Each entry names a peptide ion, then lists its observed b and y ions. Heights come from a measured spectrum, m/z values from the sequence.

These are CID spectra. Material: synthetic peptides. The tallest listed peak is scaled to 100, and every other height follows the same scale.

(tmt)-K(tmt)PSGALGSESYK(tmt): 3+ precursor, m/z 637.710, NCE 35
	1535.847|1 "b11"
	1372.784|2 "b10"
	1324.695|26 "y11"
	1285.752|2 "b9"
	1227.642|1 "y10"
	1156.709|2 "b8"
	1140.610|4 "y9"
	1083.588|4 "y8"
	1069.677|5 "b7"
	1012.656|22 "b6"
	899.571|90 "b5"
	842.446|34 "y5"
	828.534|4 "b4"
	771.513|6 "b3"
	768.427|29 "b11²⁺"
	755.414|34 "y4"
	686.895|59 "b10²⁺"
	662.851|17 "y11²⁺"
	643.379|14 "b9²⁺"
	626.371|100 "y3"
	614.325|10 "y10²⁺"
	587.428|57 "b1"
	578.858|66 "b8²⁺"
	570.809|10 "y9²⁺"
	542.298|3 "y8²⁺"
	539.339|48 "y2"
	535.342|82 "b7²⁺"
	506.779|84 "y7²⁺"
	450.237|82 "y6²⁺"
	421.727|1 "y5²⁺"
	414.771|17 "b4²⁺"
	386.260|9 "b3²⁺"
	378.210|1 "y4²⁺"
	376.276|54 "y1"
	342.744|2 "b2²⁺"
	313.689|6 "y3²⁺"
	294.218|14 "b1²⁺"
	270.173|1 "y2²⁺"
	188.642|1 "y1²⁺"

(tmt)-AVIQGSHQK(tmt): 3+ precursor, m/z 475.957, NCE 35
	922.531|3 "b7"
	913.505|1 "y6"
	785.447|43 "y5"
	728.425|3 "y4"
	698.440|14 "b5"
	641.393|30 "y3"
	563.333|3 "y8²⁺"
	525.798|30 "b8²⁺"
	513.360|24 "b3"
	504.334|83 "y2"
	461.769|68 "b7²⁺"
	400.276|12 "b2"
	393.227|21 "y5²⁺"
	376.276|100 "y1"
	364.716|11 "y4²⁺"
	321.200|54 "y3²⁺"
	301.207|4 "b1"
	252.671|3 "y2²⁺"

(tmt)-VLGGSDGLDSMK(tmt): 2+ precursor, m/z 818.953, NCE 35
	1308.667|33 "y11"
	1261.630|11 "b11"
	1195.583|33 "y10"
	1043.557|78 "b9"
	928.530|11 "b8"
	879.481|89 "y6"
	758.425|100 "b6"
	709.375|11 "y4"
	594.348|100 "y3"
	499.344|11 "b3"
	442.323|22 "b2"
	376.276|33 "y1"
	329.239|22 "b1"

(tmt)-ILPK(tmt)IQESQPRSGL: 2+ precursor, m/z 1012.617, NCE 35
	1681.980|28 "y13"
	1592.978|2 "b10"
	1568.896|58 "y12"
	1495.925|12 "b9"
	1471.843|4 "y11"
	1367.866|5 "b8"
	1280.834|19 "b7"
	1151.792|5 "b6"
	1114.585|10 "y10"
	1023.733|4 "b5"
	1001.501|2 "y9"
	947.070|100 "b13²⁺"
	918.559|3 "b12²⁺"
	910.649|13 "b4"
	875.043|13 "b11²⁺"
	873.442|13 "y8"
	841.494|49 "y13²⁺"
	796.992|11 "b10²⁺"
	784.952|45 "y12²⁺"
	748.466|21 "b9²⁺"
	744.400|27 "y7"
	684.437|1 "b8²⁺"
	657.368|2 "y6"
	640.921|5 "b7²⁺"
	553.391|2 "b3"
	529.309|14 "y5"
	501.254|1 "y9²⁺"
	456.338|23 "b2"
	343.254|13 "b1"

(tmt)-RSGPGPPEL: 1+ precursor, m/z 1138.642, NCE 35
	1007.547|100 "b8"
	878.505|4 "b7"
	781.452|2 "b6"
	753.378|5 "y8"
	684.399|22 "b5"
	666.346|11 "y7"
	627.378|3 "b4"
	609.324|14 "y6"
	530.325|8 "b3"
	512.271|3 "y5"
	473.303|4 "b2"
	455.250|17 "y4"
	386.271|10 "b1"
	358.197|2 "y3"

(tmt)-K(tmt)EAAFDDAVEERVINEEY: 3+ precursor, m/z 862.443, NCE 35
	1727.776|2 "y14"
	1580.708|4 "y13"
	1465.681|16 "y12"
	1350.654|28 "y11"
	1306.704|4 "b8"
	1279.616|11 "y10"
	1235.667|9 "b7"
	1202.623|35 "b17²⁺"
	1180.548|23 "y9"
	1138.102|23 "b16²⁺"
	1120.640|7 "b6"
	1073.581|40 "b15²⁺"
	1051.505|25 "y8"
	1016.559|44 "b14²⁺"
	1005.613|4 "b5"
	999.950|4 "y17²⁺"
	960.017|18 "b13²⁺"
	922.463|11 "y7"
	910.483|16 "b12²⁺"
	832.433|7 "b11²⁺"
	787.508|7 "b3"
	767.911|44 "b10²⁺"
	716.471|33 "b2"
	703.390|25 "b9²⁺"
	653.856|67 "b8²⁺"
	640.312|7 "y10²⁺"
	618.337|100 "b7²⁺"
	587.428|4 "b1"
	560.824|53 "b6²⁺"
	554.209|2 "y4"
	503.310|7 "b5²⁺"
	429.776|9 "b4²⁺"
	394.258|14 "b3²⁺"
	358.739|19 "b2²⁺"
	294.218|2 "b1²⁺"